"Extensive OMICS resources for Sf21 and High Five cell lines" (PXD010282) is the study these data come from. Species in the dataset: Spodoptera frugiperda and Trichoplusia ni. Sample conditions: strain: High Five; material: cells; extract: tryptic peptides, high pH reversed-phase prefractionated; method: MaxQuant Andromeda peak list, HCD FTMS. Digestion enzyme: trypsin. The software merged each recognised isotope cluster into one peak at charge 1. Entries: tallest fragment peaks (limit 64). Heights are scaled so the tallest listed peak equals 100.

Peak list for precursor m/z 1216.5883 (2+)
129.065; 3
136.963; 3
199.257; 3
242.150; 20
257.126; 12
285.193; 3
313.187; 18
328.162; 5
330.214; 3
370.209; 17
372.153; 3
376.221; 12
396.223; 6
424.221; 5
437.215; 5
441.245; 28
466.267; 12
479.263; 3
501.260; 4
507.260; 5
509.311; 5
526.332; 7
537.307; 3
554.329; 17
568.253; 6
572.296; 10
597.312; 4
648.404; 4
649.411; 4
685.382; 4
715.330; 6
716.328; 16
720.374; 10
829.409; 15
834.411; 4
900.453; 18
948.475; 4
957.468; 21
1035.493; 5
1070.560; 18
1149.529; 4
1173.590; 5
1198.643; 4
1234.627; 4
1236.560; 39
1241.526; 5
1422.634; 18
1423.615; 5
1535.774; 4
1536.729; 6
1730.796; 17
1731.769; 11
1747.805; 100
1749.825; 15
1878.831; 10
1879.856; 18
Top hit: ALGAQIMPDLWSNSNNNVMGTAK
Confidence: 99%
Other candidates: none close
Molecular formula: C103H166N30O34S2 | Intensity explained: 59% | From protein: Uncharacterized protein LOC113505954 (LOC113505954, A0A7E5WWU7) | Precursor neutral mass: 2431.162 Da | Order taken from the database: A1-G3, P8-L10, S14-N15, N17-V18, G20-K23
Annotation: 129.065 is internal GA, 242.150 is b3, 257.126 is internal GAQ, 285.193 is a4, 313.187 is b4, 328.162 is internal NNV, 370.209 is internal LGAQ, 376.221 is y4, 424.221 is b5-NH3, 441.245 is b5, 507.260 is y5, 526.332 is a6, 537.307 is b6-NH3, 554.329 is b6, 720.374 is y7, 834.411 is y8, 1035.493 is y10, 1149.529 is y11, 1236.560 is y12, 1422.634 is y13, 1730.796 is y16-NH3, 1747.805 is y16, 1878.831 is y17